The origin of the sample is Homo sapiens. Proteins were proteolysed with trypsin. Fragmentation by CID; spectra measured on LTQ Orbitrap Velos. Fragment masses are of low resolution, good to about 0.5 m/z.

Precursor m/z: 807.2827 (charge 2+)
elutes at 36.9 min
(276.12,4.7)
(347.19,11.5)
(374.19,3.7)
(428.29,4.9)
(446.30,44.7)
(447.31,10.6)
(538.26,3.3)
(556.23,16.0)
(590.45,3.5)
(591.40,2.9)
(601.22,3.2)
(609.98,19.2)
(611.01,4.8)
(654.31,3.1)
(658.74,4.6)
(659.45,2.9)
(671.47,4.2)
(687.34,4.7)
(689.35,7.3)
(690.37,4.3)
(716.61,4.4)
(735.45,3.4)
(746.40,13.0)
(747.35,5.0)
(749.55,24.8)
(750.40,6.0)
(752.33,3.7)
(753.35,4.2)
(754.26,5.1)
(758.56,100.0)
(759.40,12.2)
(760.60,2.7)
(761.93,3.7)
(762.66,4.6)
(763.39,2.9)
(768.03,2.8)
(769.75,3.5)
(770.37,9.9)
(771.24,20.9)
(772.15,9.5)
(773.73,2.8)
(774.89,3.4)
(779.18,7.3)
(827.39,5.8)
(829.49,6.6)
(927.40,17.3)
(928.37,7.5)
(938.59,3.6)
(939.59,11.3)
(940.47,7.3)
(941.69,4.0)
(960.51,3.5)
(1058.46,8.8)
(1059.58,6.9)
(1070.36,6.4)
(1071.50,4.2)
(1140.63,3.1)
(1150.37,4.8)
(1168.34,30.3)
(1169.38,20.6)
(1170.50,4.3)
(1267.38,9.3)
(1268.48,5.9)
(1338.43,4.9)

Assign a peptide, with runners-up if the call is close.
1. (pyro)-QADEEMT(ph)GY(ph)VATR: almost certain

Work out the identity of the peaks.
* 276.12 = y2
* 347.19 = y3
* 446.30 = y4
* 689.35 = y5
* 746.40 = y6
* 927.40 = y7
* 1058.46 = y8
* 658.74 = y10++
* 556.23 = b5
* 687.34 = b6
* 1168.34 = b9
* 1267.38 = b10
* 1338.43 = b11
* 428.29 = y4-H2O
* 829.49 = y7-H3PO4
* 960.51 = y8-H3PO4
* 609.98 = y10-H3PO4++
* 538.26 = b5-H2O
* 770.37 = b7-H3PO4
* 827.39 = b8-H3PO4
* 1070.36 = b9-H3PO4
* 1150.37 = b9-H2O
* 758.56 = prec-H3PO4++
* 447.31 = y4 iso1
* 747.35 = y6 iso1
* 928.37 = y7 iso1
* 1059.58 = y8 iso1
* 1071.50 = b9-H3PO4 iso1
* 1268.48 = b10 iso1